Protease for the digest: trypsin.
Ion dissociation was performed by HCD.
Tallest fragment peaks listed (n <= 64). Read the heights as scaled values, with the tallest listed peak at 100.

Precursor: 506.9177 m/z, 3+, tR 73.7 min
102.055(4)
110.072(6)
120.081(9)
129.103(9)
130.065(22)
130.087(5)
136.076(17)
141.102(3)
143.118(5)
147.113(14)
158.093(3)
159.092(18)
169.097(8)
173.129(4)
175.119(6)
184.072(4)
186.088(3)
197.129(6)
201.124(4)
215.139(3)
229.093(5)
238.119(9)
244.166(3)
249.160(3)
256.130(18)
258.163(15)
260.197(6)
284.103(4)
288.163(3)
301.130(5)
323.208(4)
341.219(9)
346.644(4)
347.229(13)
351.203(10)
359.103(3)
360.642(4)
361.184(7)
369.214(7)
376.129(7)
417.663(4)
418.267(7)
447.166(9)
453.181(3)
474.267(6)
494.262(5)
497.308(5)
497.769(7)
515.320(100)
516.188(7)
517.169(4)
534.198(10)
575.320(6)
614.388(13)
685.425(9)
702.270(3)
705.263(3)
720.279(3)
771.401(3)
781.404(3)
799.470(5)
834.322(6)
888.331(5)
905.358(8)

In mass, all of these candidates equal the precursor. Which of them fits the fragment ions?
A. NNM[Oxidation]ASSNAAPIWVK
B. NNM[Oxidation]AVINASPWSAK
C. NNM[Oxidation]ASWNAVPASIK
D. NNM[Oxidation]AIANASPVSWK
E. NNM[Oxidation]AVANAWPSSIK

C = NNM[Oxidation]ASWNAVPASIK.

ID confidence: 0.99
Fragment matches:
ion	m/z
y(1)-18	129.103
y(1)-17	130.087
int PA-28	141.102
y(1)	147.113
int NA-28	158.093
W immonium	159.092
int PA	169.097
int NA	186.088
int VP	197.129
y(4)-17^2	201.124
b(2)	229.093
int PAS-18	238.119
y(5)-18^2	249.160
int PAS	256.130
y(5)^2	258.163
y(2)	260.197
int WN	301.130
y(3)	347.229
b(3)-17	359.103
int PASI	369.214
b(3)	376.129
y(4)	418.267
b(4)	447.166
y(5)-18	497.308
y(5)	515.320
b(5)-18	516.188
b(5)-17	517.169
b(5)	534.198
y(6)	614.388
y(7)	685.425
b(6)-18	702.270
b(6)	720.279
y(8)	799.470
b(7)	834.322
b(8)-17	888.331
b(8)	905.358